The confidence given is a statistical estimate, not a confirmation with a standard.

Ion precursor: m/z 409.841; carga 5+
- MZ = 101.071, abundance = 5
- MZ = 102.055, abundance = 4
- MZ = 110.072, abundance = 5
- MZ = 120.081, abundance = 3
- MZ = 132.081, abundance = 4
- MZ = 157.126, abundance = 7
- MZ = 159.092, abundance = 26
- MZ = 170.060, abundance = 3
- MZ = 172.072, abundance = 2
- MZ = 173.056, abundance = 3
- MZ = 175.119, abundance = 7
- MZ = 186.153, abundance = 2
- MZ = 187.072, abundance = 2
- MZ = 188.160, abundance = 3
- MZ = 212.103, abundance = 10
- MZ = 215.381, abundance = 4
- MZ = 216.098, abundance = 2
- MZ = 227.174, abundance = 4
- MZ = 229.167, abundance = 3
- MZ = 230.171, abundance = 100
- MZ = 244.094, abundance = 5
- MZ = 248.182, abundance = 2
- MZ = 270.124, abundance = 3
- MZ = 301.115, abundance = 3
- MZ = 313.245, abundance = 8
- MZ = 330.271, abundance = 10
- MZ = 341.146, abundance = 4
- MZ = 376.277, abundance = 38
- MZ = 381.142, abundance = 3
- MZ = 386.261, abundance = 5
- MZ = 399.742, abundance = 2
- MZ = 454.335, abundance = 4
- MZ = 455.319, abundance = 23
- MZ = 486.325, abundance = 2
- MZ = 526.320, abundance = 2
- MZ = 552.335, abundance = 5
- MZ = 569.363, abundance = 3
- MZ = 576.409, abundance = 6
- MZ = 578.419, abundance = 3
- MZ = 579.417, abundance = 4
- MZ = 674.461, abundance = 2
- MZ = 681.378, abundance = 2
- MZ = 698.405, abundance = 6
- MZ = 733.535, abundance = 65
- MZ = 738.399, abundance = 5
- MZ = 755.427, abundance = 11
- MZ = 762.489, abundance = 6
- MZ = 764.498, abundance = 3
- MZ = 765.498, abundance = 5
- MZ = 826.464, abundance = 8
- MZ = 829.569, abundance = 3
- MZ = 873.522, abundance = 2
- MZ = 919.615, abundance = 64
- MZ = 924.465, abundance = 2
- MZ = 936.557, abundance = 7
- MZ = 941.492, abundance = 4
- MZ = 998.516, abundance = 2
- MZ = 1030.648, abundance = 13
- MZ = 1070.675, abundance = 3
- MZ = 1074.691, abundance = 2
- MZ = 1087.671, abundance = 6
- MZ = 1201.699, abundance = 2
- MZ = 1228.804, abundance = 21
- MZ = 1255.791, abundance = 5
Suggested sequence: (+229.16)-KPNEGADGQWK(+229.16)K(+229.16)
Assignment confidence: confident, 98%
Theoretical neutral mass: 2044.1674 Da; Explained intensity: 74%; Backbone bonds with an ion: 10 of 11; Protein: SERPINE1 mRNA-binding protein 1 (SERBP1, Q8NC51); Measured neutral mass: 2044.169 Da
Ions assigned: 101.071 (Q immonium); 102.055 (E immonium); 159.092 (W immonium); 173.056 (internal DG); 187.072 (internal EG); 212.103 (internal PN); 216.098 (internal NE-CO); 230.171 (cleaved tag); 244.094 (internal NE); 301.115 (internal NEG); 330.271 (a1); 341.146 (internal PNE); 376.277 (y1); 455.319 (b2); 552.335 (b3-NH3); 569.363 (b3); 681.378 (b4-NH3); 698.405 (b4); 733.535 (y2); 738.399 (b5-NH3); 755.427 (b5); 826.464 (b6); 919.615 (y3); 924.465 (b7-NH3); 941.492 (b7); 998.516 (b8); 1030.648 (y4-NH3); 1087.671 (y5-NH3)

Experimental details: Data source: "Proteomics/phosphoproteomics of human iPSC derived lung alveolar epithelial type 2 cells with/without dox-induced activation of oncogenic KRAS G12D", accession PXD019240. Sample source (organism): Homo sapiens. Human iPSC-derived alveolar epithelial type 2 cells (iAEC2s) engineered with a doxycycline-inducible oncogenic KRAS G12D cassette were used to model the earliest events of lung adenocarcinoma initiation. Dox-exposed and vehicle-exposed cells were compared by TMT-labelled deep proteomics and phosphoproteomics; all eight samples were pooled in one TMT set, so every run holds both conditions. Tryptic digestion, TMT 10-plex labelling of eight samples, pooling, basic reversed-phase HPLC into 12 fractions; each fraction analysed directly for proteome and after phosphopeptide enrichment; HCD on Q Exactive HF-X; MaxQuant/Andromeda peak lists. The protease used was trypsin. Spectra were acquired on Q Exactive HF-X. Fragment peaks have been charge-reduced to 1+ wherever their charge could be determined.